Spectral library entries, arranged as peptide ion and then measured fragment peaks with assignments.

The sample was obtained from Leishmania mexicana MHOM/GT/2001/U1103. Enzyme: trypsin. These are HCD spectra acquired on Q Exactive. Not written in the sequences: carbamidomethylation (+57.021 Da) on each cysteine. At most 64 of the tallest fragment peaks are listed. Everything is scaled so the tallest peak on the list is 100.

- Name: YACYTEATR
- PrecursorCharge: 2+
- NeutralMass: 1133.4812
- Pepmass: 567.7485
185.092=5,
186.124=4,
201.123=12,
203.121=100,
204.135=9,
207.113=34 = a2+,
215.048=3,
224.103=4,
229.117=10,
231.097=3,
231.116=35,
232.074=5,
235.107=8 = b2+,
241.081=3,
242.113=4,
257.139=3,
259.140=5 = y2-NH3+,
260.124=5,
265.119=3,
272.172=20,
273.155=3,
276.166=3 = y2+,
279.079=3,
283.141=5,
285.135=4,
291.166=15,
296.106=19,
301.151=3,
302.134=3 = int. TEA,
304.129=5,
324.101=3,
330.178=9 = y3-NH3+,
347.203=16 = y3+,
352.198=4,
370.210=11,
381.139=3,
388.219=92,
395.138=7 = b3+,
399.151=4,
407.138=3 = int. CYT-H2O,
425.148=3 = int. CYT,
441.694=4 = y7-H2O++,
476.245=12 = y4+,
489.264=4,
528.278=6,
540.363=5,
546.288=13,
560.269=3 = y5-NH3+,
577.294=43 = y5+,
657.320=7,
675.331=17,
722.347=3 = y6-H2O+,
723.339=3,
740.357=42 = y6+,
786.359=8,
804.372=16,
859.405=3,
882.382=3 = y7-H2O+,
883.362=5 = y7-NH3+,
885.426=3,
886.430=4,
900.387=49 = y7+,
903.441=18,
971.424=27 = y8+
Reliability: very strong

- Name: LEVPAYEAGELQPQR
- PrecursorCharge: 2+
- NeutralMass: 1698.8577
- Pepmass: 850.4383
183.149=2,
186.087=2,
187.071=2 = int. GE,
190.320=2,
191.118=3,
192.210=2,
197.129=5 = int. VP,
197.377=2,
201.087=3 = int. EA,
201.555=2,
207.113=4,
213.086=3,
215.139=66 = a2+,
219.113=10,
226.119=4 = int. QP,
243.133=100 = b2+,
258.106=3 = int. EAG,
265.118=6 = int. YE-CO,
268.166=3 = int. VPA,
272.171=26,
289.295=3,
293.113=10 = int. YE,
332.161=19 = int. PAY,
333.194=11,
344.915=2,
361.172=3,
364.151=10 = int. AYE,
366.177=3,
383.204=23 = y3-NH3+,
400.230=63 = y3+,
415.196=4,
433.211=3,
461.204=20 = int. PAYE,
504.246=4,
511.261=5 = y4-NH3+,
519.282=4,
523.068=3,
528.289=13 = y4+,
532.238=5 = int. PAYEA,
574.289=3,
589.270=4,
641.378=25 = y5+,
641.472=4,
703.329=4,
718.304=10,
770.414=4 = y6+,
803.732=3,
827.434=58 = y7+,
898.474=64 = y8+,
900.464=4,
1027.516=43 = y9+,
1171.078=3,
1190.576=49 = y10+,
1261.613=33 = y11+,
1358.669=66 = y12+,
1359.676=97 = y12+ 13C,
1601.699=4
Reliability: very strong